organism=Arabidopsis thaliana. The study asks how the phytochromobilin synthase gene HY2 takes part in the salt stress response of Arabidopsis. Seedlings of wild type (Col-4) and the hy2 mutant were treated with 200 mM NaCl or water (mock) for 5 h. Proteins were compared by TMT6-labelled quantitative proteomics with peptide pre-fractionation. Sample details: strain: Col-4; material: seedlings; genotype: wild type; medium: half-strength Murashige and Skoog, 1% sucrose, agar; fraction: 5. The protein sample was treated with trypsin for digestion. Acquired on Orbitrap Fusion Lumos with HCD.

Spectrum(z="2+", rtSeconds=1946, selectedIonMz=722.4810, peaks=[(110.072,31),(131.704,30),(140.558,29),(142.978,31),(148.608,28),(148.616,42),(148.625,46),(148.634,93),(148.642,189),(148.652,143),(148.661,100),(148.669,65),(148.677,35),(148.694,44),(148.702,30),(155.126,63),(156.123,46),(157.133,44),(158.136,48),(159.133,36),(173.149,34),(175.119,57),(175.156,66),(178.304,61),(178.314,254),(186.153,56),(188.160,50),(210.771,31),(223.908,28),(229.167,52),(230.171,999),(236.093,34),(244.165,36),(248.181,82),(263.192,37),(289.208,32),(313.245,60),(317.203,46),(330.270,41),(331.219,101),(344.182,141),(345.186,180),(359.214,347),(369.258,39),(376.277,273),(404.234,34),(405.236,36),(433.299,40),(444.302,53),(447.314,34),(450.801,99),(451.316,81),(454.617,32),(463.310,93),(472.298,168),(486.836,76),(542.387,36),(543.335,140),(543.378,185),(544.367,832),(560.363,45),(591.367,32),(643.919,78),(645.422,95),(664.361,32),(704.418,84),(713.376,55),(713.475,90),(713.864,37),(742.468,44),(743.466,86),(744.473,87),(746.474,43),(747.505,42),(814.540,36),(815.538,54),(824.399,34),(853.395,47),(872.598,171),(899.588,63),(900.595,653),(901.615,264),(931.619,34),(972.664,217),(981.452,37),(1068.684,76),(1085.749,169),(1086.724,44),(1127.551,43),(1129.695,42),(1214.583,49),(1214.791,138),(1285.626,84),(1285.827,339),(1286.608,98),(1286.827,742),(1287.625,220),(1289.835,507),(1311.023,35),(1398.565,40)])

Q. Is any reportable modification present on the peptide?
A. Yes, the peptide has a TMT 6/10/11-plex tag on the N-terminus, a TMT 6/10/11-plex tag on K4 and a TMT 6/10/11-plex tag on K7.

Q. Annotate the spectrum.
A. 376.277 y1 +K[+229.1629] | 447.314 y2 +A | 544.367 y3 +P | 451.316 y4++ +K[+229.1629] | 972.664 y5 +A | 486.836 y5++ | 1085.749 y6 +I | 543.378 y6++ | 359.214 b1 +[+229.1629]-E | 472.298 b2 +I | 543.335 b3 +A | 900.595 b4 +K[+229.1629] | 450.801 b4++ | 1068.684 b6 +PA | 331.219 a1 | 444.302 a2 | 872.598 a4 | 713.475 parent-H2O++ | 542.387 int. IAK[+229.1629] | 230.171 whole tag

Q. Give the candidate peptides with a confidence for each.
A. [+229.1629]-EIAK[+229.1629]PAK[+229.1629]
Confidence: 0.99
Not ruled out: n/a

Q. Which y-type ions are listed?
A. y1, y2, y3, y4, y5 and y6.

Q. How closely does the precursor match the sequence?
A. Error +3.1 ppm vs. calculated m/z 722.4787.

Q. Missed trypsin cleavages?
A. Zero.